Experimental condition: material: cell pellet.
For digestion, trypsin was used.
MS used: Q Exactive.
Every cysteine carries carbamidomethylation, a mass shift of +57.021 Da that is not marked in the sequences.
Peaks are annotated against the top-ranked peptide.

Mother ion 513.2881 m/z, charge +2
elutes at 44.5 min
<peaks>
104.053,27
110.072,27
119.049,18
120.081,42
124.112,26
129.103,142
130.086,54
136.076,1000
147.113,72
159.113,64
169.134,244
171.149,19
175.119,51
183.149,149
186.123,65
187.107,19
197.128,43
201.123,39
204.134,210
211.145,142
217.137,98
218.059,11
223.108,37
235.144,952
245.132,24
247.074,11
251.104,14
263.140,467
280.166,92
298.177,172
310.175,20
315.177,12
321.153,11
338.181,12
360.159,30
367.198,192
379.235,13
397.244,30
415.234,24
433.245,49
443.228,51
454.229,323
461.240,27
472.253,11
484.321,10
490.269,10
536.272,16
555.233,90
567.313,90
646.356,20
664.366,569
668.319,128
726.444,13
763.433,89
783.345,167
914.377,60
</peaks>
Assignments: 147.11 [y1 +K]; 204.13 [y2 +G]; 367.20 [y3 +Y]; 454.23 [y4 +S]; 567.31 [y5 +L]; 664.37 [y6 +P]; 763.43 [y7 +V]; 263.14 [b2 +VY]; 129.10 [y1-18]; 130.09 [y1-17]; 186.12 [y2-18]; 187.11 [y2-17]; 646.36 [y6-18]; 245.13 [b2-18]; 235.14 [a2]; 169.13 [int VP-28]; 183.15 [int PL-28]; 197.13 [int VP]; 201.12 [int LS]; 211.15 [int PL]; 223.11 [int SY-28]; 251.10 [int SY]; 280.17 [int PLS-18]; 298.18 [int PLS]; 397.24 [int VPLS]; 461.24 [int PLSY]; 136.08 [Y immonium]
Assignment: VYVPLSYGK
P(correct): 99%
Elemental formula: C50H76N10O13; Monoisotopic mass: 1024.5593 Da; Error: +2.3 ppm; Protein match: TDP-N-acetylfucosamine:lipid II N-acetylfucosaminyltransferase (TPHV1_10082, A0A0B7GPC7); Location: 207-215; Order not fixed by the main ion series: V1-Y2
Probably mixed in: LMDIGCYR, 2+, precursor 514.24. Ions: 175.12 [y1]; 338.18 [y2]; 360.16 [b3]; 555.23 [y4]; 668.32 [y5]; 783.35 [y6]